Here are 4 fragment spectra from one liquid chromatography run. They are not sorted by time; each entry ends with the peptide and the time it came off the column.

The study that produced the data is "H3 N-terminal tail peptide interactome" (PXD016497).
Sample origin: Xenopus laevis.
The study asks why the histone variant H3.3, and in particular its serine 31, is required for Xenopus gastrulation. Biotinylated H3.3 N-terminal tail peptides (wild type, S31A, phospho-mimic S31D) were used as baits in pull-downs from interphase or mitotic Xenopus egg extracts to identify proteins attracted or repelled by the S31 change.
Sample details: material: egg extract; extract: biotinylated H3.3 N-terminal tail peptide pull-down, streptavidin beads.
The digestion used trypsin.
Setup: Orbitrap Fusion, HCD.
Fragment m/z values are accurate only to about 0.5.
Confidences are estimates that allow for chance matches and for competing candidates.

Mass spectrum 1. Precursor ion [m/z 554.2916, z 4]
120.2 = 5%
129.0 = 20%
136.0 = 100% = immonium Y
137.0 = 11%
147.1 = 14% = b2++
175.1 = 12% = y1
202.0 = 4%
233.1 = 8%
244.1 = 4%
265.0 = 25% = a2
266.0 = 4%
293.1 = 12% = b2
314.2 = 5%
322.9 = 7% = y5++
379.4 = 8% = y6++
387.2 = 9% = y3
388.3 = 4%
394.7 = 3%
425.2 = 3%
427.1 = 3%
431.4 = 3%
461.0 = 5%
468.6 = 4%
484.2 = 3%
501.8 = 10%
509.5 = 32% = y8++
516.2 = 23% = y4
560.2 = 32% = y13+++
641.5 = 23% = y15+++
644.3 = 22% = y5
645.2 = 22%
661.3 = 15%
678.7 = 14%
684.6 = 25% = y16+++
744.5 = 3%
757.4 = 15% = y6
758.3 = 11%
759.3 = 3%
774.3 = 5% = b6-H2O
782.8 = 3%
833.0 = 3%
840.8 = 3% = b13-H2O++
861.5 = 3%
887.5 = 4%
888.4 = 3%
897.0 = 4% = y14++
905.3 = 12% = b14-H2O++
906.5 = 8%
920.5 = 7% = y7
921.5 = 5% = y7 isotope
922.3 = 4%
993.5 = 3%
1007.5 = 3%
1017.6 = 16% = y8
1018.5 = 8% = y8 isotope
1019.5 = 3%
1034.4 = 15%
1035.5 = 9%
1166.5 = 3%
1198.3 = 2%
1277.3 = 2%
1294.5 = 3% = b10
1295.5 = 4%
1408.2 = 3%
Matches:
- YEEDVRYLEPYLKEVIR - almost certain
tR = 74.5 min

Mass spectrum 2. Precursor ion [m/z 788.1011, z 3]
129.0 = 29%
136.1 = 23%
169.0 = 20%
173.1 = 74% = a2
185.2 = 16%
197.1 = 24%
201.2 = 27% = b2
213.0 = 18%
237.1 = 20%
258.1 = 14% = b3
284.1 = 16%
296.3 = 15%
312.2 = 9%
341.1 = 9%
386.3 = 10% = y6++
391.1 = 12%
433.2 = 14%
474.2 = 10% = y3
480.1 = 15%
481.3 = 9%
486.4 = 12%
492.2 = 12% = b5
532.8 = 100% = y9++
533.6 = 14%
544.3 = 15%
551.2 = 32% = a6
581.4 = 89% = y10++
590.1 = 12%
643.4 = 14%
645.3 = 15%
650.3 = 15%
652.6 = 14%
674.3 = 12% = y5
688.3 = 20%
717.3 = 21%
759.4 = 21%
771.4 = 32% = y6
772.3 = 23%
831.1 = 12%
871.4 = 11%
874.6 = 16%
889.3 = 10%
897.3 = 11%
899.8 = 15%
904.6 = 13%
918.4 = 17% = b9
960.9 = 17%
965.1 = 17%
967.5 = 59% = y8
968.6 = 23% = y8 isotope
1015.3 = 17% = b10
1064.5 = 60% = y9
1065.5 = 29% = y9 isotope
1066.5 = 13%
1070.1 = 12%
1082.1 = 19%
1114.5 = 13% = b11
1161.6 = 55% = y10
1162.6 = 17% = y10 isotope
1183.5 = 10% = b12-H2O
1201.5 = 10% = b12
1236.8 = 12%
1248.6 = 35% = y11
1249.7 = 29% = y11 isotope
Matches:
- SLGFSSKPNPVSPPPVPSILWR - almost certain
tR = 80.5 min

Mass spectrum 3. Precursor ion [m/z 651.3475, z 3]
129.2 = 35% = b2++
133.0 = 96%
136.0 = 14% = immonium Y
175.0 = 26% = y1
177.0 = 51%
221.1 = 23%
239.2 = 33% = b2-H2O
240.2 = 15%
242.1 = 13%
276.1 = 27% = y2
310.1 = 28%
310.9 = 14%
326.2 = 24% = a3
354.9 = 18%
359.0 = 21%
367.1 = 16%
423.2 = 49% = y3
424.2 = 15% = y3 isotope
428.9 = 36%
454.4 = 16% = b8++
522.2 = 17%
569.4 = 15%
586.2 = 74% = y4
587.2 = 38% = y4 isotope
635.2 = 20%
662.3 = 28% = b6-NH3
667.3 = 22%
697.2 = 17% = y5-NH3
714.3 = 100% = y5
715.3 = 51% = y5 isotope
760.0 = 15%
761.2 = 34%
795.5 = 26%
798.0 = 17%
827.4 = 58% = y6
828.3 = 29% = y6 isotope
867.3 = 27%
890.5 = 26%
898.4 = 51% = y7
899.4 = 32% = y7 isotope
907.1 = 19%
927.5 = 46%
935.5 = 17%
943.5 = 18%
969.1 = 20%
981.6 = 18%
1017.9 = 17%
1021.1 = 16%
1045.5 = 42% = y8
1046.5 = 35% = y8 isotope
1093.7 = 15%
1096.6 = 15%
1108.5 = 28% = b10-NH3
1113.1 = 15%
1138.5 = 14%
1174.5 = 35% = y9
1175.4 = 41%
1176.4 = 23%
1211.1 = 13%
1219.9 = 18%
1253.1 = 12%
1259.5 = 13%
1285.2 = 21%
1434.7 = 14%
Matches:
- QKPPDLVEFAIQYFTR - almost certain
tR = 105.5 min

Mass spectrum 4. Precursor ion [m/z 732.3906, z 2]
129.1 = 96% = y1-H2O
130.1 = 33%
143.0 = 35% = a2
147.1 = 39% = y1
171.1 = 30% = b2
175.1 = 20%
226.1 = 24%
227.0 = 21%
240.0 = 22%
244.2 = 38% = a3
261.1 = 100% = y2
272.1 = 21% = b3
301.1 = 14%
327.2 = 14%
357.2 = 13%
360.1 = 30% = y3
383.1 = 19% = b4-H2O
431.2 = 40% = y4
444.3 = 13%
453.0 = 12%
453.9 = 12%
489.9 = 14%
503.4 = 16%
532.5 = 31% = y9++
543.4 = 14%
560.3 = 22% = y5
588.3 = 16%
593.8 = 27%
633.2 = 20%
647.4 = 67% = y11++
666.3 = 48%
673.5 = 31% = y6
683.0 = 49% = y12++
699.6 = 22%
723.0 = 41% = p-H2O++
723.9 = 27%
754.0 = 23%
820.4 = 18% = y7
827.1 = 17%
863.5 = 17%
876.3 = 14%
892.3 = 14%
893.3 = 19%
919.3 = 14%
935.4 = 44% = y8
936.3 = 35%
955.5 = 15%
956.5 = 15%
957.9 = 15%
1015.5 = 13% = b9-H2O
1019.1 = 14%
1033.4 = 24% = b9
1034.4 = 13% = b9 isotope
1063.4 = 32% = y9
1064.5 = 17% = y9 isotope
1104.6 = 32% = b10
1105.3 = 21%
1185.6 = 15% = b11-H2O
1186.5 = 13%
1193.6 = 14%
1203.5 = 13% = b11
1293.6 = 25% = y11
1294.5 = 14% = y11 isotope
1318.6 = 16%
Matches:
- VATEKDFLEAVNK - almost certain
tR = 37.7 min